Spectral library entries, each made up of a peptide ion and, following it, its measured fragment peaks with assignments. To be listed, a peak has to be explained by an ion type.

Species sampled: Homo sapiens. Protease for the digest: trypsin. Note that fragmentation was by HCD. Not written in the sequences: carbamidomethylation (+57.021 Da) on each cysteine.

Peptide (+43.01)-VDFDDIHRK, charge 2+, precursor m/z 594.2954
110.072 16 imm H
115.087 100 a1
120.081 76 imm F
129.103 7 y1-H2O
130.087 4 y1-NH3
143.082 56 b1
147.114 6 y1
235.109 30 internal-DF-CO
258.109 30 b2
263.104 16 internal-DF
277.183 5 y4++
286.188 3 y2-NH3
294.169 5 internal-HR
303.215 27 y2
334.697 15 y5++
378.131 20 internal-DFD
383.205 3 y6-H2O++
392.211 15 y6++
423.248 6 y3-NH3
440.275 43 y3
456.740 8 y7-H2O++
457.232 4 y7-NH3++
465.745 44 y7++
493.158 12 internal-DFDD
514.254 4 y8-H2O++
523.259 38 y8++
553.359 50 y4
585.783 11 precursor-NH3++
651.362 5 y5-NH3
668.386 61 y5
765.404 6 y6-H2O
766.386 6 y6-NH3
783.414 62 y6
912.473 3 y7-H2O
930.484 48 y7
1027.499 8 y8-H2O
1028.484 8 y8-NH3
1045.511 75 y8
Certainty: 99%

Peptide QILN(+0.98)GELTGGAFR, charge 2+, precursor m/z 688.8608
120.081 43 imm F
129.066 13 internal-GA
175.119 40 y1
187.071 37 internal-GE
197.128 40 internal-LT-H2O
201.123 62 internal-LN(+0.98)-CO
214.155 86 a2
215.139 11 internal-LT
224.139 20 b2-H2O
225.123 13 b2-NH3
229.118 54 internal-LN(+0.98)
242.149 43 b2
302.098 12 internal-N(+0.98)GE
338.207 13 b3-NH3
415.183 14 internal-LN(+0.98)GE
452.251 21 b4-H2O
507.267 37 y5
510.256 14 b5-NH3
608.315 62 y6
679.856 93 precursor-H2O++
721.399 51 y7
850.437 17 y8
907.462 79 y9
1022.486 73 y10
1135.572 100 y11
Certainty: 99%

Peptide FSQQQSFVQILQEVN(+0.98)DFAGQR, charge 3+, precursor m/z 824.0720
120.081 13 imm F
175.119 9 y1
214.154 4 internal-QI-CO
228.134 12 internal-VQ
235.107 5 b2
240.097 4 internal-QE-H2O
242.149 23 internal-QI
257.124 10 internal-QQ
258.108 15 internal-QE
355.234 10 internal-QIL
360.198 10 y3
371.193 13 internal-LQE
431.235 10 y4
462.235 4 internal-QSFV
491.223 14 b4
573.758 9 y10-H2O++
578.304 54 y5
619.284 12 b5
693.330 40 y6
706.314 5 b6
791.324 4 y7-NH3
808.358 100 y7
835.373 5 b7-H2O
853.380 30 b7
907.424 66 y8
934.435 6 b8-H2O
952.449 16 b8
1018.461 10 y9-H2O
1036.466 48 y9
1063.489 6 b9-NH3
1080.516 24 b9
1147.499 16 y10-NH3
1164.528 38 y10
1193.586 11 b10
1277.611 22 y11
Certainty: 99%